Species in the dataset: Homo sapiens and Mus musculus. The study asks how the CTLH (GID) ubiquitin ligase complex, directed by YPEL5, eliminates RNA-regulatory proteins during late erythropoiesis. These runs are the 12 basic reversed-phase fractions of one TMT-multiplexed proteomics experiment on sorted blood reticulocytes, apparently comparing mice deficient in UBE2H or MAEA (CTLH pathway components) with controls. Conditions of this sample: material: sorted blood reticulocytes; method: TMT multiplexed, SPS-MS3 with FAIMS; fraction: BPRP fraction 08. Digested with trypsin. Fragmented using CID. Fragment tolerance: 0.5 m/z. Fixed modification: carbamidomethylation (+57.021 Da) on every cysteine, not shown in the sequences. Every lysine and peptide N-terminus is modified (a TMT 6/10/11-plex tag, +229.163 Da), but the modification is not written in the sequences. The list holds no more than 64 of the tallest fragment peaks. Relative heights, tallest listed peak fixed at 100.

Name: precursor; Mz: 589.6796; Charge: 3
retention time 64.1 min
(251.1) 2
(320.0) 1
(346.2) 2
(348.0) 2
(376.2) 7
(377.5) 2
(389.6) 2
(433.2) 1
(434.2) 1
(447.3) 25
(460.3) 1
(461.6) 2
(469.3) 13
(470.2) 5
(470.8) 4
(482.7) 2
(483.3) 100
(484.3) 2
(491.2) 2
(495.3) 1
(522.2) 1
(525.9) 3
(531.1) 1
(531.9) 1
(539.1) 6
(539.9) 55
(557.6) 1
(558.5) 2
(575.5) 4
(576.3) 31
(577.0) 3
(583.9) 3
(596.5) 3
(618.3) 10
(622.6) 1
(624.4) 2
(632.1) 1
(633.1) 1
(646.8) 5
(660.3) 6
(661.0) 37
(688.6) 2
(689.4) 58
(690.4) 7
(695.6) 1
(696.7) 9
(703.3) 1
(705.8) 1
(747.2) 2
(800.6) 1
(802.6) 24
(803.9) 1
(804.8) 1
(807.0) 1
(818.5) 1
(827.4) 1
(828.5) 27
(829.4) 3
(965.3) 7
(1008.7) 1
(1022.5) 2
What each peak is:
- y(1), 376.2
- y(2), 447.3
- y(3), 576.3
- y(4), 689.4
- y(5), 802.6
- y(8)^2, 575.5
- b(3), 618.3
- b(5), 828.5
- b(6)^2, 483.3
- b(7)^2, 539.9
- b(8)^2, 596.5
- b(9)^2, 661.0
- b(10)^2, 696.7
- p-H2O^3, 583.9
- y(4) 13C, 690.4
- b(5) 13C, 829.4
ID: CVEPLHILEAK [very high, 99%]
Theoretical neutral mass: 1766.0166 Da
Intensity explained: 80%
Backbone bonds with an ion: 7 of 10
Protein match: Potassium channel tetramerisation domain containing 14 (Kctd14, A0A0U1RNG7)
Residues: 220-230
Precursor neutral mass: 1766.017 Da
Order taken from the database: C1-E3, P4-L5